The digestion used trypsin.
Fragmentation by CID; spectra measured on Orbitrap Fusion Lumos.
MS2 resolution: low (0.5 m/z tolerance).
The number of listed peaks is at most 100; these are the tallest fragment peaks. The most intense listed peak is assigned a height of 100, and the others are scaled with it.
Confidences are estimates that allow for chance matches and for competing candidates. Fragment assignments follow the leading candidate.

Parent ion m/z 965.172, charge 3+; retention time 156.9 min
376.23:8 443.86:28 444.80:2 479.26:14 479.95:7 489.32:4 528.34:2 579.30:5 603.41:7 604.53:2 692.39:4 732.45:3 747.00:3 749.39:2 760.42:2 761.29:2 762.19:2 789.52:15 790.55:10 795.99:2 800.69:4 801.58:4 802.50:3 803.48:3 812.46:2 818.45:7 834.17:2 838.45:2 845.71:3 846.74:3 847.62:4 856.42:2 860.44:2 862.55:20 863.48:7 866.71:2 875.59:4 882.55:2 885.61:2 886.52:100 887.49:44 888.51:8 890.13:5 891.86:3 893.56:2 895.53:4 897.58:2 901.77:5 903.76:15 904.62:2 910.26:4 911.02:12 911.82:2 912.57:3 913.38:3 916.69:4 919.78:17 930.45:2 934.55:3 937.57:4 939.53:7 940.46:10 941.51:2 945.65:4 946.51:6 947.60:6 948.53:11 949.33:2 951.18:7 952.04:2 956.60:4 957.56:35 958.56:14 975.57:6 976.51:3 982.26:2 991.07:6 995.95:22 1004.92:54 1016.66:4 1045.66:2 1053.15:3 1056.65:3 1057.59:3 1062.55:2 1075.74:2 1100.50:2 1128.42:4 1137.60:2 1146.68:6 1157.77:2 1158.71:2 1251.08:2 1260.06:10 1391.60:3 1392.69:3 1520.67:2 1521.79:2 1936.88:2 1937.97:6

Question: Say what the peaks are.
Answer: 376.23 [y1], 489.32 [y2], 603.41 [y3], 732.45 [y4], 789.52 [y5], 886.52 [y6], 443.86 [y6^2], 957.56 [y7], 1056.65 [y8], 916.69 [y15^2], 1016.66 [y17^2], 579.30 [b5], 692.39 [b6], 749.39 [b7], 862.55 [b8], 975.57 [b9], 1062.55 [b10], 1391.60 [b13], 1520.67 [b14], 919.78 [b17^2], 1936.88 [b18], 1004.92 [b19^2], 1053.15 [b20^2], 1260.06 [b24^2], 939.53 [y7-H2O], 940.46 [y7-NH3], 1045.66 [b10-NH3], 947.60 [a9], 479.26 [y7^2 or b9-H2O^2], 995.95 [b19-NH3^2 or b19-H2O^2], 604.53 [y3 13C], 790.55 [y5 13C], 863.48 [b8 13C], 887.49 [y6 13C], 941.51 [y7-NH3 13C], 976.51 [b9 13C]

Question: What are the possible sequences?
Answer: HNVEVLGILSDDVETDTVAPGENLK[TMT6plex]
Match probability: 0.99
Alternative assignments: none

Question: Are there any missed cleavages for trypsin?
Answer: No, none.

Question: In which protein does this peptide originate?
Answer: Eukaryotic peptide chain release factor GTP-binding subunit ERF3A (GSPT1, P15170), residues 339 to 363.